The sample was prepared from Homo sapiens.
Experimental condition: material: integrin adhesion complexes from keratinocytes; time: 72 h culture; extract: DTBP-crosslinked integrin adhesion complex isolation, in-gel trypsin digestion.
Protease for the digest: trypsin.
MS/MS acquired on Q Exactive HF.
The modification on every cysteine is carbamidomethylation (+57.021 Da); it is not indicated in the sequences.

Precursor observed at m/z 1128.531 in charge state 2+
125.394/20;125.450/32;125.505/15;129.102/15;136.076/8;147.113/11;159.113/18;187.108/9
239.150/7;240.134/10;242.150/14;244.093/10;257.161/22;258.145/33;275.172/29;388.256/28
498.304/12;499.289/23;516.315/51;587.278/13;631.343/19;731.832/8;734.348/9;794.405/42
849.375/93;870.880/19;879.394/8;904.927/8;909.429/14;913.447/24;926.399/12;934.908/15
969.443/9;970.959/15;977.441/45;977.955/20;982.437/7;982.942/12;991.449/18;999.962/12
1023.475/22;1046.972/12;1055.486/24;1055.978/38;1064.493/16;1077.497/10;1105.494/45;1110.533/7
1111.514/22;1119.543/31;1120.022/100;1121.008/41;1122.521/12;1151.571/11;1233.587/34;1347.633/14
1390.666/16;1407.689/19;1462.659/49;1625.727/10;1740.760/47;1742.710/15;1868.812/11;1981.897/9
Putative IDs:
1. SVEDRFDQQKNDYDQLQK (confident, 99%)
Mods: none; Elemental formula: C95H146N28O36; Calculated monoisotopic mass: 2255.0455 Da; Intensity explained: 78%; Bond coverage: 16 of 17; Protein's organism: Homo sapiens; Residues the ladder does not order: S1-V2
Marked peaks:
ion	m/z
y1-H2O	129.102
imm(Y)	136.076
y1	147.113
a2	159.113
b2	187.108
internal QL	242.150
internal DQ	244.093
y2-H2O	257.161
y2-NH3	258.145
y2	275.172
y3	388.256
y4-H2O	498.304
y4-NH3	499.289
y4	516.315
b5	587.278
y5	631.343
b12 2+	731.832
b6	734.348
y6	794.405
b7	849.375
b14 2+	870.880
y14-NH3 2+	904.927
y7	909.429
y14 2+	913.447
b15-NH3 2+	926.399
b15 2+	934.908
y15 2+	970.959
b8	977.441
b16-H2O 2+	982.437
b16-NH3 2+	982.942
b16 2+	991.449
y8	1023.475
b17-NH3 2+	1046.972
b17 2+	1055.486
a9	1077.497
b9	1105.494
parent-NH3 2+	1120.022
y9	1151.571
b10	1233.587
b11	1347.633
y11-NH3	1390.666
y11	1407.689
b12	1462.659
b13	1625.727
b14	1740.760
b15	1868.812
b16	1981.897